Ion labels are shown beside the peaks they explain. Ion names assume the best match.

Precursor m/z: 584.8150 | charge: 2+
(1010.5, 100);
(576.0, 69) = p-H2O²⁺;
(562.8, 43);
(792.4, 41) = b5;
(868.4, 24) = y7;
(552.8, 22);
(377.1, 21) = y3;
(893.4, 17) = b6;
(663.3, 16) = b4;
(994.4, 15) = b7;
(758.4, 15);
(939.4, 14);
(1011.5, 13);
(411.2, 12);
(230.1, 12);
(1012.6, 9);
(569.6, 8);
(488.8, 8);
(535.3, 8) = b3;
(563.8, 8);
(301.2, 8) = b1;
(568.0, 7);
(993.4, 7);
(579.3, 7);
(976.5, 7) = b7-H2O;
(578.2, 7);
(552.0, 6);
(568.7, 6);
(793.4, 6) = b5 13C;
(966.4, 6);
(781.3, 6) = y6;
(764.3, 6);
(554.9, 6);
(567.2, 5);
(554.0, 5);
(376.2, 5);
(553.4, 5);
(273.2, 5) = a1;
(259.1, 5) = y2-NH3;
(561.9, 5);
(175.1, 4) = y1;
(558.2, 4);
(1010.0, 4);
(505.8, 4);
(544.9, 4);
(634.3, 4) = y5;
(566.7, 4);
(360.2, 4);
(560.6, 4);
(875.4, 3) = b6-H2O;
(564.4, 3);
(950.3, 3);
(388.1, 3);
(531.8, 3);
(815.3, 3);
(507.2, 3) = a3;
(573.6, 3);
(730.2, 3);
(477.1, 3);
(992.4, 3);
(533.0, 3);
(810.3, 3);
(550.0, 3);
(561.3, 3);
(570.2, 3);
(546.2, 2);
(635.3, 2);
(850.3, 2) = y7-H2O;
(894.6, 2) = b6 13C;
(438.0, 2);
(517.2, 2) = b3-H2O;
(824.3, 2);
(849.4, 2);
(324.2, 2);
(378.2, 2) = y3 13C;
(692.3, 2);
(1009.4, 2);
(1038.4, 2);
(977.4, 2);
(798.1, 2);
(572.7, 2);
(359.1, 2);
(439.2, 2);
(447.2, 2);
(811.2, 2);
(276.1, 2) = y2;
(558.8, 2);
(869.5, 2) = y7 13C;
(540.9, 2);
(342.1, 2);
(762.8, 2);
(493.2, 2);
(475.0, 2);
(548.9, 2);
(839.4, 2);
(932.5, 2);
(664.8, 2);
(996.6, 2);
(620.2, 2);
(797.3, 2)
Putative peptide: (tmt)-ASFQETTR
Chance of being right: 0.99
Formula: C47[13C]4H82N13[15N]O17
Calculated monoisotopic mass: 1167.6087 Da
Precursor mass error: +5.8 ppm
Intensity explained: 37%
Backbone bonds with an ion: 7 of 7
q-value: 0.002
From protein: DNA-directed RNA polymerase subunit beta' (rpoC, P0A8T8)
Protein positions: 1323-1330
Species: Escherichia coli
Precursor neutral mass: 1167.615 Da

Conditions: The sample was prepared from Escherichia coli. Recorded for this sample: strain: DH5-alpha; material: cell lysate digest; medium: LB broth. The proteins had been digested by trypsin. Measured on Orbitrap Fusion (CID). The fragment scans are low resolution (about ±0.5 m/z).